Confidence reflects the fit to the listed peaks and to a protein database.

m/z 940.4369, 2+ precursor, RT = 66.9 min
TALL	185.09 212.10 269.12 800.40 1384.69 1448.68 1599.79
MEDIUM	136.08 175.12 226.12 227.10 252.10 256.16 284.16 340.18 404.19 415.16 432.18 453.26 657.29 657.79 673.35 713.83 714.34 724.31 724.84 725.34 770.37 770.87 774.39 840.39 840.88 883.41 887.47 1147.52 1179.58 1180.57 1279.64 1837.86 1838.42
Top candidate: NPGYPQSEGLLGECM(+15.99)IR (good)
Chemical formula: C79H126N22O27S2
Calculated monoisotopic mass: 1878.8604 Da
Explained intensity: 38%
Cleavages seen: 7 of 16
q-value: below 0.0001
Species: Homo sapiens
Measured neutral mass: 1878.859 Da
Order not shown by the fragments: P5-Q6, S7-L11, G12-I16
Fragment ions: 175.12 (y_1+), 724.31 (y_6+), 1448.68 (y_13+), 724.84 (y_13++), 883.41 (y_16++), 212.10 (b_2+), 269.12 (b_3+), 432.18 (b_4+), 657.29 (b_6+), 252.10 (b_3-NH3+), 415.16 (b_4-NH3+), 404.19 (a_4+), 136.08 (Y immonium), 725.34 (y_13++ 13C)

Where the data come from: Biological source: Homo sapiens. Conditions of this sample: strain: HEK293; material: cell lysate; extract: GFP-Trap affinity pull-down. enzyme=trypsin. MS instrument: Q Exactive HF-X | fragmentation: HCD.